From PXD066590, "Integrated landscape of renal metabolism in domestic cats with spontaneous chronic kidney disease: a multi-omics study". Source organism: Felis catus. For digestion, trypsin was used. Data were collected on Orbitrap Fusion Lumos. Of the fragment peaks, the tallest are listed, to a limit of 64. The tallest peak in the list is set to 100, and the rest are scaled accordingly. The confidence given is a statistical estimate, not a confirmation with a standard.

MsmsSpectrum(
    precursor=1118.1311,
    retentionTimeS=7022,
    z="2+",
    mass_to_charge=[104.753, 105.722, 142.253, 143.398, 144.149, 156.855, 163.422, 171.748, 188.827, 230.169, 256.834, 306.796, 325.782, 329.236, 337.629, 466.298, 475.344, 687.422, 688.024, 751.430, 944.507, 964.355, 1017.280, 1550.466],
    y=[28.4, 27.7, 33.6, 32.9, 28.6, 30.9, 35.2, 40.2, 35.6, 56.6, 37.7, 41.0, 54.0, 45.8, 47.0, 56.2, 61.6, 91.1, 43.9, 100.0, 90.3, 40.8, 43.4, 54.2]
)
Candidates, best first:
1. (+229.16)-VHLGDVISIQPC(+57.02)PDVK(+229.16), probability 90%
Modified residues: a TMT 6/10/11-plex tag on the N-terminus, carbamidomethylation on C12 and a TMT 6/10/11-plex tag on K16
Elemental formula: C94[13C]8H169N23[15N]2O28S
Theoretical neutral mass: 2234.2499 Da
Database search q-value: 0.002
Protein match: Transitional endoplasmic reticulum ATPase (VCP, A0ABI7XMA1)
Protein positions: 94-109
Taxon: Felis catus
Order not fixed by the main ion series: L3-D5, V6-Q10, P11-C12, P13-D14, V15-K16
Fragment matches:
- 230.169: intact tag
- 329.236: b1+
- 466.298: b2+
- 475.344: y2+
- 687.422: y4+
- 751.430: b5+
- 944.507: y6+